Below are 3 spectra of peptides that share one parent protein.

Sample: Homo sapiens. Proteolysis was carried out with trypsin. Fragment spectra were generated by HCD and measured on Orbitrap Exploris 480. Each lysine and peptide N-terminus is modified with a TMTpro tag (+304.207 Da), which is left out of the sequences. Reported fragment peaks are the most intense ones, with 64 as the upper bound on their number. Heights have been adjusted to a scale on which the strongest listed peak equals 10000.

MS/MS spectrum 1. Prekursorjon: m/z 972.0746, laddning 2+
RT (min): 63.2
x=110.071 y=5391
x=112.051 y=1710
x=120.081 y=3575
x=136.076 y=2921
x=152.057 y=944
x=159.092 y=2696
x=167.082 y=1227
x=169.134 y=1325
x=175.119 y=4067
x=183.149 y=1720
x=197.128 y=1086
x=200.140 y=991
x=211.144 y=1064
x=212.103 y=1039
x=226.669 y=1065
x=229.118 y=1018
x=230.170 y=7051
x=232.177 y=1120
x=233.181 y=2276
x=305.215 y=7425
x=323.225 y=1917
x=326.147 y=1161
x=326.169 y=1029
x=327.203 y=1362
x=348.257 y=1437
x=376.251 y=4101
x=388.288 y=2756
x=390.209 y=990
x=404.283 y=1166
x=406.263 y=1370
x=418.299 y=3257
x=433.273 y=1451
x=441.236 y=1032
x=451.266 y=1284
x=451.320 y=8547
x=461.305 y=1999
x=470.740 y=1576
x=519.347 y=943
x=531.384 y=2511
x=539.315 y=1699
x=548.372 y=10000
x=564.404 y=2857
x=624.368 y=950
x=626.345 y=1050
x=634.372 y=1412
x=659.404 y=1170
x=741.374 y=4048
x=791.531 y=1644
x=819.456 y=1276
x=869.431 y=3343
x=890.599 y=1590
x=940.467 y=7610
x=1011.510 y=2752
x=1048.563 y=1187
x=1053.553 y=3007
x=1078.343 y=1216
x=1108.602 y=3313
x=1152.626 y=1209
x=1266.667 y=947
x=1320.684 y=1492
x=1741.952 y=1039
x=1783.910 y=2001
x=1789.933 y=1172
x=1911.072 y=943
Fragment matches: 451.320: y1 | 564.404: y2 | 791.531: y4 | 890.599: y5 | 659.404: y9(2+) | 376.251: b1 | 539.315: b2 | 626.345: b3 | 741.374: b4 | 869.431: b5 | 940.467: b6 | 1053.553: b7 | 1152.626: b8 | 1266.667: b9 | 348.257: a1 | 327.203: int(IVN) | 136.076: imm(Y) | 305.215: intact tag
Possible peptides:
1. AYSDQAIVNLLK (0.99)

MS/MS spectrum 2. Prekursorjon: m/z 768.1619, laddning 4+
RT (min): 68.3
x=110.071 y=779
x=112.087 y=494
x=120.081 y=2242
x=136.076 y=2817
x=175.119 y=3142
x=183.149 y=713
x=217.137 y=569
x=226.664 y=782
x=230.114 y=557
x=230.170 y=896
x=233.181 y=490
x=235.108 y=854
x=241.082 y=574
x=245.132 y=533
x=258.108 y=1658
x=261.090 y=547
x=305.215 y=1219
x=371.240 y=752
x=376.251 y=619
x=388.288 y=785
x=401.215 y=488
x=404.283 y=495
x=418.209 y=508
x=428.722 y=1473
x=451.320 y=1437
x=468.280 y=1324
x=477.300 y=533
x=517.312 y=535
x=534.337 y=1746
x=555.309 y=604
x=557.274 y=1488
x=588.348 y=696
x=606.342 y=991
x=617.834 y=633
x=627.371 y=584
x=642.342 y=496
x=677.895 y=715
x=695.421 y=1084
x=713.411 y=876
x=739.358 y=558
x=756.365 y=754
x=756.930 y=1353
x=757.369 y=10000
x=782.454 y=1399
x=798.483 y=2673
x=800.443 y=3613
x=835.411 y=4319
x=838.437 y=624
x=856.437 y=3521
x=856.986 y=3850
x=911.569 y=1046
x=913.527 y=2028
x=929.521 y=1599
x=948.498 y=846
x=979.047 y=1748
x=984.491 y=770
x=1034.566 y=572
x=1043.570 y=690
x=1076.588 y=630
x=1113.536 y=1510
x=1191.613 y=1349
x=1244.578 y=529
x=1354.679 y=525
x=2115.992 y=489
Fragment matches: 175.119: y1 | 517.312: y5 | 588.348: y6 | 798.483: y8 | 911.569: y9 | 534.337: y10(2+) | 627.371: y12(2+) | 677.895: y13(2+) | 713.411: y14(2+) | 756.930: y15(2+) | 800.443: y16(2+) | 856.986: y17(2+) | 913.527: y18(2+) | 979.047: y19(2+) | 1043.570: y20(2+) | 468.280: b1 | 555.309: b2 | 642.342: b3 | 757.369: b4 | 856.437: b5 | 984.491: b6 | 1113.536: b7 | 1244.578: b8 | 401.215: y4-NH3 | 1034.566: y20-H2O(2+) | 739.358: b4-H2O | 217.137: int(MI-CO) | 230.114: int(QE-CO) | 245.132: int(MI) | 258.108: int(QE) | 261.090: int(EM) | 112.087: imm(R-NH3) | 136.076: imm(Y) | 305.215: intact tag
Possible peptides:
1. YSSDVQEMILSSATADRIPIAVSGVR (0.99)

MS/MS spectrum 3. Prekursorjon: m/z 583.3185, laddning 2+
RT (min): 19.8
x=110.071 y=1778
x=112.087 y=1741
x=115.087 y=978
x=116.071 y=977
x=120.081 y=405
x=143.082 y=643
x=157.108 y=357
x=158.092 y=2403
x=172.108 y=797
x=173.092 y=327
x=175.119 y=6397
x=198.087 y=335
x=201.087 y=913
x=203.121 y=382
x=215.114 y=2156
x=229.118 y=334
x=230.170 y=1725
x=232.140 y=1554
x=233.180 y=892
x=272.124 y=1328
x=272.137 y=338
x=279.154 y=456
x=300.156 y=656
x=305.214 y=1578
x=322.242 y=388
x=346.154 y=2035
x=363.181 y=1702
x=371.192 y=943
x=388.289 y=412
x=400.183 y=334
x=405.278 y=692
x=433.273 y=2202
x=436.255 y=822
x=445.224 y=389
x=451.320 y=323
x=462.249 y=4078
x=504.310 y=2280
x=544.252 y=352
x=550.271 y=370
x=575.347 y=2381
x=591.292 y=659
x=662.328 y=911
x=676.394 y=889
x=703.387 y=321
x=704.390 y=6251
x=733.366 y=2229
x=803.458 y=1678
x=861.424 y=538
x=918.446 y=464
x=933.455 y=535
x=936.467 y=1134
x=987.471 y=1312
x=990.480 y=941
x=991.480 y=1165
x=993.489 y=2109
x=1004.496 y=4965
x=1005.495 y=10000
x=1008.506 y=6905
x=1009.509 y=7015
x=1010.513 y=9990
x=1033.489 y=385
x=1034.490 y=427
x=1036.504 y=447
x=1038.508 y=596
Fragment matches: 175.119: y1 | 232.140: y2 | 363.181: y3 | 462.249: y4 | 591.292: y5 | 662.328: y6 | 733.366: y7 | 433.273: b1 | 504.310: b2 | 575.347: b3 | 704.390: b4 | 803.458: b5 | 157.108: y1-H2O | 158.092: y1-NH3 | 215.114: y2-NH3 | 346.154: y3-NH3 | 445.224: y4-NH3 | 405.278: a1 | 676.394: a4 | 272.124: int(AAE) | 300.156: int(AEV) | 371.192: int(AAEV) | 112.087: imm(R-NH3) | 305.214: intact tag
Possible peptides:
1. QAAEVMGR (0.99)

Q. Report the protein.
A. Stalled ribosome sensor GCN1 (GCN1, Q92616).